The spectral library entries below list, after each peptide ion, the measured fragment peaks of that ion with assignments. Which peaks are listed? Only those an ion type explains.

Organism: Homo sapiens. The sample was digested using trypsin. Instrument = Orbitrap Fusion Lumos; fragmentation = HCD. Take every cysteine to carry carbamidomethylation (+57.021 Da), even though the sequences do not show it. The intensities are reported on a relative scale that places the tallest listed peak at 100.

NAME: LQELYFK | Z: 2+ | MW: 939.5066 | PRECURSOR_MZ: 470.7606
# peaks
120.081  10 <immonium F>
129.102  15 <y(1)-H2O>
130.086  7 <y(1)-NH3>
136.076  23 <immonium Y>
147.113  22 <y(1)>
214.155  4 <a(2)>
215.139  5 <internal EL-CO>
225.123  23 <b(2)-NH3>
240.098  2 <internal QE-H2O>
242.150  34 <b(2)>
243.134  14 <internal EL>
258.108  7 <internal QE>
276.170  7 <y(2)-H2O>
277.154  5 <y(2)-NH3>
283.144  7 <internal YF-CO>
294.181  57 <y(2)>
311.139  3 <internal YF>
353.182  4 <b(3)-H2O>
354.165  8 <b(3)-NH3>
371.192  17 <b(3)>
388.186  7 <internal ELY-H2O>
405.213  19 <y(6)-H2O++>
406.197  17 <internal ELY>
414.218  2 <y(6)++>
457.244  35 <y(3)>
462.244  2 <parent-NH3++>
484.277  2 <b(4)>
534.256  5 <internal QELY>
553.264  2 <internal ELYF>
570.328  25 <y(4)>
681.360  19 <y(5)-H2O>
699.370  100 <y(5)>
809.417  10 <y(6)-H2O>
810.402  75 <y(6)-NH3>
827.428  50 <y(6)>
$$$$
Probability: 99%

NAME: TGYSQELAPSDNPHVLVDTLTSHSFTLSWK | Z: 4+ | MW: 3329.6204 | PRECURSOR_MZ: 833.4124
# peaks
136.076  53 <immonium Y>
147.113  7 <y(1)>
159.076  6 <b(2)>
159.091  9 <immonium W>
173.128  6 <internal LS-CO>
201.123  5 <internal LS>
215.139  6 <internal TL>
216.098  14 <internal SQ>
243.134  6 <internal EL>
258.108  6 <internal QE>
322.140  17 <b(3)>
333.192  7 <y(2)>
345.140  14 <internal SQE>
371.192  6 <internal QEL>
391.161  7 <b(4)-H2O>
409.171  7 <b(4)>
414.161  8 <internal PSDN>
420.224  9 <y(3)>
458.224  6 <internal SQEL>
519.219  6 <b(5)-H2O>
537.229  5 <b(5)>
546.777  5 <y(9)++>
597.300  6 <y(10)++>
648.266  9 <b(6)-H2O>
666.272  9 <b(6)>
704.366  9 <y(12)++>
779.355  6 <b(7)>
781.424  6 <y(6)>
827.751  100 <y(22)+++>
851.429  46 <y(23)+++>
867.956  9 <y(15)++>
868.455  23 <y(7)>
889.125  7 <y(24)+++>
917.489  8 <y(16)++>
932.138  5 <y(25)+++>
986.018  7 <y(17)++>
1005.514  12 <y(8)>
1034.551  18 <y(18)++>
1075.529  9 <y(9)-NH3>
1091.565  6 <y(19)++>
1092.551  14 <y(9)>
1192.597  6 <y(21)++>
1193.594  21 <y(10)>
1241.122  54 <y(22)++>
1276.641  11 <y(23)++>
1522.749  5 <y(13)>
1734.903  7 <y(15)>
$$$$
Probability: 99%

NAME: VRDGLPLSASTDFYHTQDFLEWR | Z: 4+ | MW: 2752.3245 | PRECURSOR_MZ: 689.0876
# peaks
110.071  8 <immonium H>
120.080  16 <b(2)-NH3++>
131.081  8 <internal SA-CO>
136.075  8 <immonium Y>
159.076  7 <internal SA>
175.118  12 <y(1)>
319.684  53 <b(6)++>
361.197  20 <y(2)>
410.736  8 <b(8)-H2O++>
513.313  17 <a(5)>
541.309  100 <b(5)>
616.295  14 <y(9)++>
723.451  15 <a(7)>
750.392  13 <y(5)>
751.445  26 <b(7)>
771.360  9 <y(11)++>
771.863  14 <y(11)++ 13C>
820.468  18 <b(8)-H2O>
828.876  12 <y(12)++>
829.376  15 <y(12)++ 13C>
838.477  11 <b(8)>
865.419  8 <y(6)>
879.398  16 <y(13)++>
922.915  26 <y(14)++>
923.416  57 <y(14)++ 13C>
958.433  10 <y(15)++>
958.935  18 <y(15)++ 13C>
992.945  9 <y(16)-H2O++>
1001.948  31 <y(16)++>
1076.506  8 <y(8)-H2O>
1094.526  27 <y(8)>
1231.586  25 <y(9)>
1394.649  8 <y(10)>
$$$$
Probability: 99%

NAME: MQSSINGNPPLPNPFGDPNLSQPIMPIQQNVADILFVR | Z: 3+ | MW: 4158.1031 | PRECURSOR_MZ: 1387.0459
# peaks
175.118  14 <y(1)>
183.148  14 <internal PL-CO>
211.143  20 <internal PL>
212.102  15 <internal NP>
260.105  7 <b(2)>
274.187  8 <y(2)>
308.196  11 <internal PPL>
325.186  6 <internal LPN>
339.202  9 <internal QPI>
342.184  11 <internal PIM>
347.138  5 <b(3)>
416.158  8 <b(4)-H2O>
417.176  13 <internal PFGD>
421.255  18 <y(3)>
519.292  28 <internal PPLPN>
529.243  5 <b(5)-H2O>
534.338  15 <y(4)>
540.278  10 <internal PNLSQ>
628.271  19 <internal PNPFGD>
647.422  31 <y(5)>
680.373  8 <internal PIMPIQ>
756.930  22 <y(13)++>
762.449  10 <y(6)>
814.351  10 <b(8)-H2O>
815.337  19 <b(8)-NH3>
822.448  9 <y(14)++>
822.951  17 <y(14)++ 13C>
832.360  20 <b(8)>
833.487  25 <y(7)>
927.517  13 <y(16)++>
928.018  24 <y(16)++ 13C>
929.411  5 <b(9)>
932.555  7 <y(8)>
1046.597  19 <y(9)>
1122.526  10 <b(11)-NH3>
1139.550  16 <b(11)>
1174.655  16 <y(10)>
1285.691  6 <y(11)-NH3>
1302.712  18 <y(11)>
1350.643  5 <b(13)>
1415.794  8 <y(12)>
1512.850  100 <y(13)>
1643.888  24 <y(14)>
1664.375  11 <y(30)++>
1854.027  44 <y(16)>
$$$$
Probability: 99%